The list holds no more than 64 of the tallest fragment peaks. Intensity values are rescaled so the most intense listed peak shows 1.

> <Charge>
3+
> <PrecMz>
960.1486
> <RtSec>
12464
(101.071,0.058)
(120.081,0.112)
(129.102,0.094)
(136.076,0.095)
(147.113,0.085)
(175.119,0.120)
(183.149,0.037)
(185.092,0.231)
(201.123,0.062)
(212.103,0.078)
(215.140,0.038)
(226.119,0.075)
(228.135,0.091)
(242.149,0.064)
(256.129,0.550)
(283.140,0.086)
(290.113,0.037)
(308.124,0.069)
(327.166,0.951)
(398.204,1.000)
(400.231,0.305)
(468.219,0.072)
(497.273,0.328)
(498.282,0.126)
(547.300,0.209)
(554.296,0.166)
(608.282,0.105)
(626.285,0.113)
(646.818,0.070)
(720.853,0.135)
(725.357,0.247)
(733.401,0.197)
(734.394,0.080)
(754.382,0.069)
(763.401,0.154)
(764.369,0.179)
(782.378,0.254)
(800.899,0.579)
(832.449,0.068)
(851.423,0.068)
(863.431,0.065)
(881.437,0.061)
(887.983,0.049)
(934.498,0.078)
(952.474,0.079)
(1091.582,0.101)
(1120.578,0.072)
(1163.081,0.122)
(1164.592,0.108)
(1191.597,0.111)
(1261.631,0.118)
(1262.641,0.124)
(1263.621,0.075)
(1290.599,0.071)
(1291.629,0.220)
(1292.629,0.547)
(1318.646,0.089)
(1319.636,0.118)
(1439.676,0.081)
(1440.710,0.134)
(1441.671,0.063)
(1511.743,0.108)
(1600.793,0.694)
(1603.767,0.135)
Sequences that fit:
#1 (ac)-AAAAAVGPGAGGAGSAVPGGAGPC(cam)ATVSVFPGAR | 90%
Elemental formula: C123H196N38O40S
Calculated monoisotopic mass: 2877.4192 Da
Protein's organism: Homo sapiens
Measured neutral mass: 2877.424 Da
Fragment ions: {"398.204": "b5+", "327.166": "b4+", "1600.793": "y17+", "800.899": "y17++", "256.129": "b3+", "497.273": "b6+", "400.231": "y4+", "185.092": "b2+", "547.300": "y5+", "733.401": "y7+", "554.296": "b7+", "1262.641": "y12+ isotope", "1163.081": "y27++", "175.119": "y1+", "1261.631": "y12+", "120.081": "imm F", "1164.592": "y11+", "228.135": "a3+", "283.140": "GPGA internal", "212.103": "GPG internal", "226.119": "PGA internal", "242.149": "AAV internal", "201.123": "TV internal"}

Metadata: The sample was obtained from Homo sapiens. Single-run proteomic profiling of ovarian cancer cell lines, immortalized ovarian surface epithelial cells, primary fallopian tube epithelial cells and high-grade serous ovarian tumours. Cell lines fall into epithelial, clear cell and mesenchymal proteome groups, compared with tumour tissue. Sample conditions: material: cell line; strain: SKOV3IP1. MS/MS fragmentation: HCD.